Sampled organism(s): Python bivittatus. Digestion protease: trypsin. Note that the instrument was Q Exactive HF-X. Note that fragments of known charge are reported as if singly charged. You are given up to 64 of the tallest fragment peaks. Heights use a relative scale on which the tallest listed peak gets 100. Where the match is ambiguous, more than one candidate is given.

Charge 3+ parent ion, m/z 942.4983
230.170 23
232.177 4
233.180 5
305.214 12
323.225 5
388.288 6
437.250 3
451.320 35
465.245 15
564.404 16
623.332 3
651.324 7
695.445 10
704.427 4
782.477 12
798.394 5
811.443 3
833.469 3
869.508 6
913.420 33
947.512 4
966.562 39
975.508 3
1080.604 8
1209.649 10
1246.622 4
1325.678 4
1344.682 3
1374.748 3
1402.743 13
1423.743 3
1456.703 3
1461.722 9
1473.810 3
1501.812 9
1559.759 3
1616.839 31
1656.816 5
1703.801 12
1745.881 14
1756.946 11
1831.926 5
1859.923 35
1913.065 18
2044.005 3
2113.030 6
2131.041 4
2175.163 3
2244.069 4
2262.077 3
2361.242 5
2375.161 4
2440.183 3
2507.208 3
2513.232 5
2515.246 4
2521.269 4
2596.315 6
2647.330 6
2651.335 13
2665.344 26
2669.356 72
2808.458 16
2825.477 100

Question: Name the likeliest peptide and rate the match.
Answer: (tmtpro)-C(cam)WFDGK(tmtpro)VDENPSSMLK(tmtpro)
ID confidence: 0.99

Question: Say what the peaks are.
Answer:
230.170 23 ?
232.177 4 ?
233.180 5 ?
305.214 12 whole tag
323.225 5 ?
388.288 6 ?
437.250 3 a1
451.320 35 y1
465.245 15 b1
564.404 16 y2
623.332 3 a2
651.324 7 b2
695.445 10 y3
704.427 4 DGK(tmtpro)V internal
782.477 12 y4
798.394 5 b3
811.443 3 ?
833.469 3 ?
869.508 6 y5
913.420 33 b4
947.512 4 ?
966.562 39 y6
975.508 3 ?
1080.604 8 y7
1209.649 10 y8
1246.622 4 ?
1325.678 4 ?
1344.682 3 ?
1374.748 3 a6
1402.743 13 b6
1423.743 3 y10
1456.703 3 ?
1461.722 9 ?
1473.810 3 a7
1501.812 9 b7
1559.759 3 ?
1616.839 31 b8
1656.816 5 ?
1703.801 12 ?
1745.881 14 b9
1756.946 11 ?
1831.926 5 a10
1859.923 35 b10
1913.065 18 y12
2044.005 3 b12
2113.030 6 b13-H2O
2131.041 4 b13
2175.163 3 y14
2244.069 4 b14-H2O
2262.077 3 b14
2361.242 5 y15
2375.161 4 b15
2440.183 3 ?
2507.208 3 ?
2513.232 5 ?
2515.246 4 ?
2521.269 4 ?
2596.315 6 ?
2647.330 6 ?
2651.335 13 ?
2665.344 26 ?
2669.356 72 ?
2808.458 16 ?
2825.477 100 prec

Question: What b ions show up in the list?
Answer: b1, b2, b3, b4, b6, b7, b8, b9, b10, b12, b13, b14 and b15.

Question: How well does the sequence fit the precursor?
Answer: The error is +0.7 ppm relative to the theoretical m/z of 942.4976.

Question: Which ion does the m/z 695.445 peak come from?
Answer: mz=695.445; ion=y3; description=the last 3 residues (MLK), charge 1+

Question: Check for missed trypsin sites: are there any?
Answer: 1 missed, following K6.